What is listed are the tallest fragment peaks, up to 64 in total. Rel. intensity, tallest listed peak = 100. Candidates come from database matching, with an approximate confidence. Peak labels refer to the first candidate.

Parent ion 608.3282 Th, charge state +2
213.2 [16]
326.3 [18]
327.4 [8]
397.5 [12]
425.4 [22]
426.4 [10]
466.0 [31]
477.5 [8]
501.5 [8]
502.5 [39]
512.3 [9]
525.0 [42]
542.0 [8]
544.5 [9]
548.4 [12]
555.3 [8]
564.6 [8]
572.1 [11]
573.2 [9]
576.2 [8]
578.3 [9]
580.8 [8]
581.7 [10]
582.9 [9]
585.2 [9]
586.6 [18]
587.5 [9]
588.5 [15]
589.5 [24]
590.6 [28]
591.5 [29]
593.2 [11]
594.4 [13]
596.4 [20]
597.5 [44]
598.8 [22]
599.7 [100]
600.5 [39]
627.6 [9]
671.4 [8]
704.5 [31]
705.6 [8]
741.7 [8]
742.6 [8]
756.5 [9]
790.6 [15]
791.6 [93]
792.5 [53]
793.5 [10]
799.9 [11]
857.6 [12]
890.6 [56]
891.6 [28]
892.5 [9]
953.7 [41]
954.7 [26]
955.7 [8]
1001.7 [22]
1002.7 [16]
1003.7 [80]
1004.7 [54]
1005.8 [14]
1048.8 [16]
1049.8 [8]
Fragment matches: 589.5 y5, 704.5 y6 +D, 791.6 y7 +S, 890.6 y8 +V, 1003.7 y9 +L, 502.5 y9^2, 213.2 b2 +VL, 326.3 b3 +L, 425.4 b4 +V, 512.3 b5 +S, 627.6 b6 +D, 397.5 a4, 599.7 precursor-18^2, 705.6 y6+i, 792.5 y7+i, 891.6 y8+i, 1004.7 y9+i
Putative peptide: VLLVSDPETDK
Match confidence: very high
Formula: C53H90N12O20 | Mass error: +2.0 ppm | Bonds covered: 5 of 10

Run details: In terms of species, the sample is from Selaginella moellendorffii. Experimental condition: run type: fraction series; material: green tissue; extract: native protein extract, size exclusion chromatography; fraction: SEC fraction 23. Cleaved with trypsin. Acquisition was done on Orbitrap Fusion Lumos. MS2 resolution: low (0.5 m/z tolerance).